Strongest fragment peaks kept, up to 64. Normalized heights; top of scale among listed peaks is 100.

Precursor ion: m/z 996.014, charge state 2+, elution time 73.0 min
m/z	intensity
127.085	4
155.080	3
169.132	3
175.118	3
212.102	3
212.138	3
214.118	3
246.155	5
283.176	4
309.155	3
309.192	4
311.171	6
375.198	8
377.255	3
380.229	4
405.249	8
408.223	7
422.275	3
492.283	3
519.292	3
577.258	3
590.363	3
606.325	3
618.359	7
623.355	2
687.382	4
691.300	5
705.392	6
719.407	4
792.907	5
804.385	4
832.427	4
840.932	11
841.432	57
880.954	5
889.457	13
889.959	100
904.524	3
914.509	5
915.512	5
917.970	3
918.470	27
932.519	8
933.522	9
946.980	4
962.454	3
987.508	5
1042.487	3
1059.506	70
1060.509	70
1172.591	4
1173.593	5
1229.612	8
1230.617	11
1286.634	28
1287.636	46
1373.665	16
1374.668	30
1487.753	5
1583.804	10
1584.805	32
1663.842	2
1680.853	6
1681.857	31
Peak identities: 1060.509 -> y10+i, 1059.506 -> y10, 1286.634 -> y13, 1373.665 -> y14, 889.457 -> y18^2, 840.932 -> y17^2, 1230.617 -> y12+i, 1583.804 -> y16, 933.522 -> b11+i, 932.519 -> b11, 1229.612 -> y12, 375.198 -> y3, 405.249 -> int(PPPL), 408.223 -> b5, 618.359 -> b7, 311.171 -> b4, 705.392 -> b8, 1680.853 -> y17, 246.155 -> y2, 691.300 -> y6, 987.508 -> precursor-17^2, 915.512 -> b11-18+i, 914.509 -> b11-18, 283.176 -> a4, 687.382 -> b8-18, 804.385 -> y7, 380.229 -> a5, 1172.591 -> y11, 1042.487 -> y10-17, 962.454 -> y9, 175.118 -> y1, 214.118 -> b3, 212.102 -> int(GGP), 492.283 -> int(PPPLS), 917.970 -> y19^2, 590.363 -> a7, 309.155 -> int(GGPP), 577.258 -> y5, 904.524 -> a11, 1663.842 -> y17-17
Match: VGGPPPLSGGLPGTLNSDEAR
Conf.: high, 99%
Next best: none close
Mods: none | Molecular formula: C85H139N25O30 | Calculated monoisotopic mass: 1990.0120 Da | Explained intensity: 50% | Cleavages seen: 16 of 20 | Source protein: 16 kDa subunit of oxygen evolving system of photosystem II (psbQ, Q7Y1T5) | Location: 93-113 | Organism: Pisum sativum | Observed mass: 1990.013 Da

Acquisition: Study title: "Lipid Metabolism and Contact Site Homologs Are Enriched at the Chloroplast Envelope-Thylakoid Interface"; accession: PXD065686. The sample was taken from Lathyrus oleraceus. Experimental condition: material: chloroplast membrane fraction; extract: sucrose gradient membrane fraction, in-gel tryptic digest. Protease for the digest: trypsin. Spectra were acquired on Orbitrap Eclipse.